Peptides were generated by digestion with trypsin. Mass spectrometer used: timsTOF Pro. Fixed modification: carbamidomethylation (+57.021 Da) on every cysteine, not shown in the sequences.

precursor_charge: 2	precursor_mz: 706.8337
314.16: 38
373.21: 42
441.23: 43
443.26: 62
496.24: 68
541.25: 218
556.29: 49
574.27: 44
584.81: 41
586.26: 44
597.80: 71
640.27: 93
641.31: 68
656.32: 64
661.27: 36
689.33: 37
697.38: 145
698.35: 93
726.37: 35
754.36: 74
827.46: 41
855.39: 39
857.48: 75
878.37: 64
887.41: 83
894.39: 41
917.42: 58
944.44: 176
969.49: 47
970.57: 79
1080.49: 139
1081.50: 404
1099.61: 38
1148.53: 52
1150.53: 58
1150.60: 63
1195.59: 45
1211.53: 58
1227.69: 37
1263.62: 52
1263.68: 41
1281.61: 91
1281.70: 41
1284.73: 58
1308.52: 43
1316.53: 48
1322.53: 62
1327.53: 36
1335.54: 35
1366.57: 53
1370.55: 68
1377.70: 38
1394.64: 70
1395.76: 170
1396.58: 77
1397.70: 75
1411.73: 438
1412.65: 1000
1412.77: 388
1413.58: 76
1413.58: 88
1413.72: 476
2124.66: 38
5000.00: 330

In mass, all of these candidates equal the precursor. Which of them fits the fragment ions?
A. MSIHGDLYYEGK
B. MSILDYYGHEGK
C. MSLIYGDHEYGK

Option A.

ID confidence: 99%
Fragment annotation: y4 496.24, y9^2+ 541.25, y10^2+ 597.80, y11^2+ 641.31, b7 754.36, y7 887.41, b8 917.42, y8 944.44, b9 1080.49, y9 1081.50, y11 1281.61, parent 1412.65